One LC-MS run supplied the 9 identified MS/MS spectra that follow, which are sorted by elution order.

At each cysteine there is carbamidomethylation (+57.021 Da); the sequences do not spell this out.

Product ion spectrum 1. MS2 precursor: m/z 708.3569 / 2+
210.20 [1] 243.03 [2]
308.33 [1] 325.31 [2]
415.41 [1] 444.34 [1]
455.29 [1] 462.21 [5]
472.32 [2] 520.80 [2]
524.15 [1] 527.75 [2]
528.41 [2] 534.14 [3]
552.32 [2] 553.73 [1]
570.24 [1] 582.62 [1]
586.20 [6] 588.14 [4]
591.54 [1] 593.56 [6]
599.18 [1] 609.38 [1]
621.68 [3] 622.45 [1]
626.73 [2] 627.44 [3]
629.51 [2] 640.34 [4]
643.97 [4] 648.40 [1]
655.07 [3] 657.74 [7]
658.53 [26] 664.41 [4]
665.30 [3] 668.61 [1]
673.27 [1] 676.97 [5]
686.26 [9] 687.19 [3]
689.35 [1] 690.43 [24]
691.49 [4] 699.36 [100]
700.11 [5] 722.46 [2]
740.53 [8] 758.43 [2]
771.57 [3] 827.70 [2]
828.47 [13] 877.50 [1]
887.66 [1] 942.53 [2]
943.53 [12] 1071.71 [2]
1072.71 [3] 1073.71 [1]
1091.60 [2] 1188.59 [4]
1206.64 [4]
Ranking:
- ETLEDGLPVHDGK[Label:13C(6)] | 99%
Ion assignments: 325.31: y3+, 462.21: y4+, 588.14: b5+, 593.56: y11++, 627.44: b6-H2O+, 640.34: y6-H2O+, 643.97: y12++, 658.53: y6+, 699.36: precursor-H2O++, 740.53: b7-H2O+, 771.57: y7+, 828.47: y8+, 943.53: y9+, 1072.71: y10+, 1188.59: b11-H2O+, 1206.64: b11+

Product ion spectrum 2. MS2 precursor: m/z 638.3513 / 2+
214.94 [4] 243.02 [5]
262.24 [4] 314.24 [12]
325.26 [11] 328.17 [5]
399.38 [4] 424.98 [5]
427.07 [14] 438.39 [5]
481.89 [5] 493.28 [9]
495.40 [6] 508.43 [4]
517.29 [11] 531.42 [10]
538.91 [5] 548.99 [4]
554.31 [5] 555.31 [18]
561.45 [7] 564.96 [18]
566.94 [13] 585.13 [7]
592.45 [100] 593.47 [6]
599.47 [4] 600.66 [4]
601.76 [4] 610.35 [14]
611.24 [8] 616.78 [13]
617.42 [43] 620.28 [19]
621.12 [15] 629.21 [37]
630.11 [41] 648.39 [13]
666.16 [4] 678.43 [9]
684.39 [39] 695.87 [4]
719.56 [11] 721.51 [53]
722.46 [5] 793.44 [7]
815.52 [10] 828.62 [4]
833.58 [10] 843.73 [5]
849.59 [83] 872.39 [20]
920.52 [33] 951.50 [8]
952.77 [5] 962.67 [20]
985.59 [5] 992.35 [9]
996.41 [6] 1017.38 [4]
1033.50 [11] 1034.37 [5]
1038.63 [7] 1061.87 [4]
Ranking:
- VDVIQEPGLSGR[Label:13C(6)] | 99%
Ion assignments: 314.24: b3+, 325.26: y3+, 399.38: a4+, 438.39: y4+, 481.89: y9++, 495.40: y5+, 531.42: y10++, 555.31: b5+, 592.45: y6+, 593.47: y6+ 13C, 629.21: precursor-H2O++, 684.39: b6+, 721.51: y7+, 722.46: y7+ 13C, 849.59: y8+, 951.50: b9+, 962.67: y9+, 1038.63: b10+

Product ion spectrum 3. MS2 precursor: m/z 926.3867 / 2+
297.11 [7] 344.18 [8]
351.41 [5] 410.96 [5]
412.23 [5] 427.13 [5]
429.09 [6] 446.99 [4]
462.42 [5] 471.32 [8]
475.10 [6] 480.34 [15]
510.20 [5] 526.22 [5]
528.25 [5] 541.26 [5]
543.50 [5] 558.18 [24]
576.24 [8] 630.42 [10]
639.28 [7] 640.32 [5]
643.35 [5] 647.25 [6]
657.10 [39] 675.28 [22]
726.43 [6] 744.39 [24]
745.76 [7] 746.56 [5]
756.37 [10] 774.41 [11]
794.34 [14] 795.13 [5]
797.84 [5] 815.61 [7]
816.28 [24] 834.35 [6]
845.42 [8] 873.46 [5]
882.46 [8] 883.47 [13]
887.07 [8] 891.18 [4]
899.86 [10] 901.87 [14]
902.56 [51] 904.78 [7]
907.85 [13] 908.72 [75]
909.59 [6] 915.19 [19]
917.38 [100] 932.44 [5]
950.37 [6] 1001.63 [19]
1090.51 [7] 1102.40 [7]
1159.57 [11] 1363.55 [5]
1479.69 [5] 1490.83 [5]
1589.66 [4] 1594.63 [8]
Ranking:
- QEDCCGTVGTSWGFNK[Label:13C(6)] | 99%
Ion assignments: 471.32: y4+, 639.28: y5-H2O+, 675.28: b5-H2O+, 726.43: y6-H2O+, 744.39: y6+, 797.84: y14++, 834.35: b7-NH3+, 845.42: y7+, 902.56: y8+, 917.38: precursor-H2O++, 932.44: b8-H2O+, 950.37: b8+, 1001.63: y9+, 1090.51: b10-H2O+, 1159.57: y11+, 1363.55: b12-H2O+, 1479.69: y13+, 1594.63: y14+

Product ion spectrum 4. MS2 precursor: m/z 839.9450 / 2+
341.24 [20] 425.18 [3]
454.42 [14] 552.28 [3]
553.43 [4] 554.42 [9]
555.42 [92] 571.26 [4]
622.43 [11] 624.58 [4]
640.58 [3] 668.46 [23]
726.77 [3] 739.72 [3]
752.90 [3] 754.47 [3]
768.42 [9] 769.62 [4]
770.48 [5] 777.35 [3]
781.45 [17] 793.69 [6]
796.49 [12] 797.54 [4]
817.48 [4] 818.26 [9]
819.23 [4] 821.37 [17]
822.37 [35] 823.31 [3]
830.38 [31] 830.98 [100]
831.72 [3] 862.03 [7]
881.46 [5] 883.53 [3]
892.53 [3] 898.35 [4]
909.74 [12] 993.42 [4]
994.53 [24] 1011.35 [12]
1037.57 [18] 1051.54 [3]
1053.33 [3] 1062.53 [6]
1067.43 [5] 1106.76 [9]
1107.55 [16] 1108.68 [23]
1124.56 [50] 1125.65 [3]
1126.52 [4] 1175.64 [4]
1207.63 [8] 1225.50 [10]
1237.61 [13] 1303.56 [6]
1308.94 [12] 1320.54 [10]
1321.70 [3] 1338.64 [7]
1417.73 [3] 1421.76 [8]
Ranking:
- QEIAEAQQLITICR[Label:13C(6)] | 99%
Ion assignments: 341.24: y2+, 425.18: b4-NH3+, 454.42: y3+, 553.43: b5-H2O+, 554.42: b5-NH3+, 555.42: y4+, 571.26: b5+, 668.46: y5+, 770.48: b7+, 781.45: y6+, 830.98: precursor-H2O++, 881.46: b8-NH3+, 892.53: y7-NH3+, 898.35: b8+, 909.74: y7+, 993.42: b9-H2O+, 994.53: b9-NH3+, 1011.35: b9+, 1037.57: y8+, 1106.76: b10-H2O+, 1107.55: b10-NH3+, 1108.68: y9+, 1124.56: b10+, 1125.65: b10+ 13C, 1207.63: b11-H2O+, 1225.50: b11+, 1237.61: y10+, 1308.94: y11+, 1338.64: b12+, 1421.76: y12+

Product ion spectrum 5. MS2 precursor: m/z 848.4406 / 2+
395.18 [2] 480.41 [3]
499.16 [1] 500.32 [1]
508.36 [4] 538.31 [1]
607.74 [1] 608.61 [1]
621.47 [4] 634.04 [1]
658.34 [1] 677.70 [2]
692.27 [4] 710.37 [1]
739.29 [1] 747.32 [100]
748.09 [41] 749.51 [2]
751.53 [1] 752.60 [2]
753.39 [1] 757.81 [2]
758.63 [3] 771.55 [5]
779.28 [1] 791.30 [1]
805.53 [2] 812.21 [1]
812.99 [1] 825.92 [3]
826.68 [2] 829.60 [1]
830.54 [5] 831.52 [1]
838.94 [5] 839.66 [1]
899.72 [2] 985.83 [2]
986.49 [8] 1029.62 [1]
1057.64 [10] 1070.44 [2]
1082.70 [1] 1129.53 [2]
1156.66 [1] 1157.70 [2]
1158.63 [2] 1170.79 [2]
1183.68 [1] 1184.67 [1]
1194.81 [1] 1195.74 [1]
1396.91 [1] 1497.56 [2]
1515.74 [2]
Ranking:
- EPWLLASQYQDAIR[Label:13C(6)] | 99%
Ion assignments: 395.18: b3-H2O+, 480.41: y4+, 508.36: b4-H2O+, 621.47: b5-H2O+, 771.55: y6+, 899.72: y7+, 986.49: y8+, 1057.64: y9+, 1070.44: b9-H2O+, 1170.79: y10+, 1515.74: b13+

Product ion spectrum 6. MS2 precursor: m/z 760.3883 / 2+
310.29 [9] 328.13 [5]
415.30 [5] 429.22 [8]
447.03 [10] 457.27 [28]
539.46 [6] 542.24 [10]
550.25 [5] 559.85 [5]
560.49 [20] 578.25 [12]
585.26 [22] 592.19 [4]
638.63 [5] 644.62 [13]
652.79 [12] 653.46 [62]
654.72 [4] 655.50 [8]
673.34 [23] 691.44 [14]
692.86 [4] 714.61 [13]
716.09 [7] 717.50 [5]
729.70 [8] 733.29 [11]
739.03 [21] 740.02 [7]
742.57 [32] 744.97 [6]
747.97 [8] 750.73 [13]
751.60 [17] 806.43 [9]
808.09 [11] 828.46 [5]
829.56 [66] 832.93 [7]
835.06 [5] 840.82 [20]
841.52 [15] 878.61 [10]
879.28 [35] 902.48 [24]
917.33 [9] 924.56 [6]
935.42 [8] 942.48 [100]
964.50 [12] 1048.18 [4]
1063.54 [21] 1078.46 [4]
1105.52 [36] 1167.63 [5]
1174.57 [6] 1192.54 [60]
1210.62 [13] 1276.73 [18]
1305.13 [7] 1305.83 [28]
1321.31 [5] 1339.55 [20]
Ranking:
- TIISYIDEQFER[Label:13C(6)] | 99%
Ion assignments: 310.29: y2+ or b3-H2O+, 328.13: b3+, 415.30: b4+, 457.27: y3+, 550.25: a5+, 578.25: b5+, 585.26: y4+, 653.46: y10++, 673.34: b6-H2O+, 691.44: b6+, 751.60: precursor-H2O++, 806.43: b7+, 829.56: y6+, 924.56: y7-H2O+, 935.42: b8+, 942.48: y7+, 1063.54: b9+, 1105.52: y8+, 1174.57: y9-H2O+, 1192.54: y9+, 1210.62: b10+, 1339.55: b11+

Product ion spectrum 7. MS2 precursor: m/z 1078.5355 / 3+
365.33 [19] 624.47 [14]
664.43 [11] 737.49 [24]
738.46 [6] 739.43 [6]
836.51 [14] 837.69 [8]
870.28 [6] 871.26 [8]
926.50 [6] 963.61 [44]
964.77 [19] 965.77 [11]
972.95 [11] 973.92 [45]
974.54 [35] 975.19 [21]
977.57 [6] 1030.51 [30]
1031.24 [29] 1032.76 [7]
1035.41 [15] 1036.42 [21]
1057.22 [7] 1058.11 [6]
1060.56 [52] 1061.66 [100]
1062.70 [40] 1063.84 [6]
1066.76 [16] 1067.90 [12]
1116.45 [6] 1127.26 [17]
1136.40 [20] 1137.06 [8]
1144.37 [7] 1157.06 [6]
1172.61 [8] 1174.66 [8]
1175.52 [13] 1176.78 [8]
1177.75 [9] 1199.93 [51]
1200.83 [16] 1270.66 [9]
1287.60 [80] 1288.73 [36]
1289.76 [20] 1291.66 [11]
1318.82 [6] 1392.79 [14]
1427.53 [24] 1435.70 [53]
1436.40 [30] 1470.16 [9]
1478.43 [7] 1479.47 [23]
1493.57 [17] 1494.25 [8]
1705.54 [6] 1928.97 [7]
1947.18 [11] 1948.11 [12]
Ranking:
- MQHLNPDPQLIPDQITTDVNPECLVSPR[Label:13C(6)] | 90%
Ion assignments: 365.33: y3+, 624.47: b5+, 737.49: y6+, 738.46: y6+ 13C, 836.51: b7+, 837.69: b7+ 13C, 871.26: b15++, 963.61: y8+, 964.77: y8+ 13C, 973.92: y17++, 1030.51: y18++, 1060.56: y9-NH3+, 1061.66: b9+, 1062.70: b9+ 13C, 1127.26: b20-H2O++, 1136.40: b20++, 1174.66: b10+, 1176.78: y10+, 1199.93: y21++, 1270.66: b11-NH3+, 1287.60: b11+, 1288.73: b11+ 13C, 1291.66: y11+, 1392.79: y12+, 1470.16: b26-H2O++ or b26-NH3++, 1493.57: y13+, 1928.97: y17-H2O+, 1947.18: y17+, 1948.11: y17+ 13C

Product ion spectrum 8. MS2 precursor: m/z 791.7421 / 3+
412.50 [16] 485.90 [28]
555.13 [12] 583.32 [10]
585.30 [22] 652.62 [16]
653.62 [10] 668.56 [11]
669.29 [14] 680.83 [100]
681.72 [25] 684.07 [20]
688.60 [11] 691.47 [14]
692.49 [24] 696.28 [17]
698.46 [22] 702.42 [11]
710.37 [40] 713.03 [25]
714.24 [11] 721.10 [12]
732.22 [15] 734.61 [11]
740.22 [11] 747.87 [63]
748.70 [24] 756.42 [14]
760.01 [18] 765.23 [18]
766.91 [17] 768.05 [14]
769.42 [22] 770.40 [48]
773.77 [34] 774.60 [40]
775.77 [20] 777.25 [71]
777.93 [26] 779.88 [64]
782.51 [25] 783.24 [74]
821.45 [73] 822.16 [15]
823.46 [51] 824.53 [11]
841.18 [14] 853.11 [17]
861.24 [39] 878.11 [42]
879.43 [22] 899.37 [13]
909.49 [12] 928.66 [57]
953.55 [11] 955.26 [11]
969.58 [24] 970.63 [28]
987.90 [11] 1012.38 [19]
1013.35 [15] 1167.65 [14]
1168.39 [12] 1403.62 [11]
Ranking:
- EDSWTLFK[Label:13C(6)]PPPVFPVDNSSAK[Label:13C(6)] | 99%
Ion assignments: 412.50: y8++, 485.90: y9++, 680.83: y13++, 702.42: b12++, 732.22: b6+, 747.87: y14++, 821.45: y15++, 823.46: y8+, 878.11: y16++, 879.43: b7+, 928.66: y17++, 953.55: y9-NH3+, 970.63: y9+, 1403.62: b12+

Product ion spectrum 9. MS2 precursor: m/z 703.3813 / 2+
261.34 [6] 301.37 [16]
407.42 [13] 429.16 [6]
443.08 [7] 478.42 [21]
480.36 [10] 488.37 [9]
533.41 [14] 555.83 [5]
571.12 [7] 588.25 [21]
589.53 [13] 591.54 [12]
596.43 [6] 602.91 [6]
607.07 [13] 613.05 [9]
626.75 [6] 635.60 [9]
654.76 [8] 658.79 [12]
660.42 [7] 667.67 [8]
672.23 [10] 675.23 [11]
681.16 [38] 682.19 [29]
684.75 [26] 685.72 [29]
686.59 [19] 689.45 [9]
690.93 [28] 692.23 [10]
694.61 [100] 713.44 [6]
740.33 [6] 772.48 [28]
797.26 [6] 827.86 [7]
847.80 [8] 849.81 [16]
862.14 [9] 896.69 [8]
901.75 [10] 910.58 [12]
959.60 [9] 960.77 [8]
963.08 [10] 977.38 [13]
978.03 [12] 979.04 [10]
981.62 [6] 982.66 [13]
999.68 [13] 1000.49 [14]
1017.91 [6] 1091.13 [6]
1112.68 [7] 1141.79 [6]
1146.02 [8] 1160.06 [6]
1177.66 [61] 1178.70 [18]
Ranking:
- VESLQEEIAFLK | 85%
Ion assignments: 407.42: y3+, 478.42: y4+, 589.53: y10++, 591.54: y5+, 694.61: precursor-H2O++, 849.81: y7+, 910.58: b8-H2O+, 959.60: y8-H2O+, 981.62: b9-H2O+, 982.66: b9-NH3+, 999.68: b9+, 1177.66: y10+, 1178.70: y10+ 13C

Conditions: Sample origin: Mus musculus. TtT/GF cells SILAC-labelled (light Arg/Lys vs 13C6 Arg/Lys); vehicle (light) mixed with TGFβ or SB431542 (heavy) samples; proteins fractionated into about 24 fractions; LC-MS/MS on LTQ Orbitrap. Sample conditions: strain: TtT/GF; material: cultured cells; silac mix: vehicle (light) and TGFβ (heavy); fraction: fraction 3. Digest: trypsin. Instrument of acquisition: LTQ Orbitrap. Fragments were measured at unit resolution, so match them within 0.5 m/z.